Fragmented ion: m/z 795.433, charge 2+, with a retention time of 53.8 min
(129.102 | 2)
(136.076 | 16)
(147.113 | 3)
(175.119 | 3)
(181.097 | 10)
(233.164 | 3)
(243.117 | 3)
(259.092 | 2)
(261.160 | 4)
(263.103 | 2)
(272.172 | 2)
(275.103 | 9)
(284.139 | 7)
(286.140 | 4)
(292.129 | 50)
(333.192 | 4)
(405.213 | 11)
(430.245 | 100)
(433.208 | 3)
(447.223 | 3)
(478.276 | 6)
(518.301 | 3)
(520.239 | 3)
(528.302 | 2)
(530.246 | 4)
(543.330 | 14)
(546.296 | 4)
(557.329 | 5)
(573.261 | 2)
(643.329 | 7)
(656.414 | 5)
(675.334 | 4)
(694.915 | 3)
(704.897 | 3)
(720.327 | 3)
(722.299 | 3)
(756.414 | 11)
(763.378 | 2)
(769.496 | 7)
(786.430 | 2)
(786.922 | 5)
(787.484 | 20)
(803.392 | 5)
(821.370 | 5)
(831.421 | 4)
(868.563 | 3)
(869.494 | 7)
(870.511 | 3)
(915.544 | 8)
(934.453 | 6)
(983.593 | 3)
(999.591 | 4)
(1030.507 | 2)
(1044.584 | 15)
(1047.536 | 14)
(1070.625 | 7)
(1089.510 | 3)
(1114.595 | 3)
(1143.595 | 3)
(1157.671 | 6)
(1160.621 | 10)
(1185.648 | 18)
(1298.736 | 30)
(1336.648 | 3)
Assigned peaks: 147.113 is y1, 333.192 is y2, 430.245 is y3, 543.330 is y4, 656.414 is y5, 769.496 is y6, 868.563 is y7, 983.593 is y8, 1070.625 is y9, 1185.648 is y10, 1298.736 is y11, 292.129 is b2, 405.213 is b3, 520.239 is b4, 722.299 is b6, 821.370 is b7, 934.453 is b8, 1047.536 is b9, 1160.621 is b10, 129.102 is y1-H2O, 704.897 is y12-H2O++, 275.103 is b2-NH3, 1030.507 is b9-NH3, 1143.595 is b10-NH3, 786.430 is precursor-H2O++, 786.922 is precursor-NH3++, 284.139 is int(PW), 136.076 is Imm-Y
Interpretation: YQIDSDVLLIPWK
Assignment confidence: 0.99
Other candidates: none
Modified residues: none
Elemental formula: C76H116N16O21
Monoisotopic mass: 1588.8501 Da
Explained intensity: 66%
Bonds covered: 11 of 12
Order taken from the database: Y1-Q2

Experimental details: Experimental condition: run type: standard. The spectra were recorded with HCD fragmentation. Source: synthetic peptides.